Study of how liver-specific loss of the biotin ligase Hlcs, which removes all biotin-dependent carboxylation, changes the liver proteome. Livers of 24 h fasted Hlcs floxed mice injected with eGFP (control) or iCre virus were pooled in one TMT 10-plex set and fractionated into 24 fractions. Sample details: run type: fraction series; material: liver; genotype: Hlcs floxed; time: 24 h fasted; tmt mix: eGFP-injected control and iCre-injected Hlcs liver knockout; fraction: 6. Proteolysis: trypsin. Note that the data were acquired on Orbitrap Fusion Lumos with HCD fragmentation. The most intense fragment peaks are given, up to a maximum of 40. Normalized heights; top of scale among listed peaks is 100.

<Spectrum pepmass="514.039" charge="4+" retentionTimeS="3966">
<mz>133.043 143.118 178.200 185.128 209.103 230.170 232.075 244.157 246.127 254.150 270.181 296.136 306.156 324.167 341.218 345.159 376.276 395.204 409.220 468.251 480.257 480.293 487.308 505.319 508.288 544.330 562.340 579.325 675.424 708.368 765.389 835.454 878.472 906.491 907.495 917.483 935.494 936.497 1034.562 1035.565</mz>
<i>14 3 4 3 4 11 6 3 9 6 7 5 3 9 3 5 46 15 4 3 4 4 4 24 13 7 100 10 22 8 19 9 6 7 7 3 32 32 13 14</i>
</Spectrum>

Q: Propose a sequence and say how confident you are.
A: VSHALAEGLGVIAC[+57.0215]IGEK[+229.1629]
Reliability: 99%

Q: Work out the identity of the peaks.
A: y1 at 376.276; y2 at 505.319; y3 at 562.340; y4 at 675.424; y5 at 835.454; y6 at 906.491; b3 at 324.167; b4 at 395.204; b5 at 508.288; b6 at 579.325; b7 at 708.368; b8 at 765.389; b9 at 878.472; b10 at 935.494; b10 2+ at 468.251; b11 at 1034.562; y2-H2O at 487.308; y2-H2O 2+ at 244.157; y3-H2O at 544.330; b3-H2O at 306.156; b10-H2O at 917.483; a5 at 480.293; a10 at 907.495; AL internal at 185.128; HA internal at 209.103; AC[+57.0215] internal at 232.075; LGV internal at 270.181; SHA internal at 296.136; GVIA internal at 341.218; IAC[+57.0215] internal at 345.159; SHAL internal at 409.220; Imm-C(cam) at 133.043; tag ion at 230.170; b10 13C at 936.497; b11 13C at 1035.565

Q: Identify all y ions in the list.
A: y1, y2, y3, y4, y5 and y6.

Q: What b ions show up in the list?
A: b3, b4, b5, b6, b7, b8, b9, b10 and b11.

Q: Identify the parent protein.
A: Triosephosphate isomerase (Tpi1, P17751), residues 114 to 131.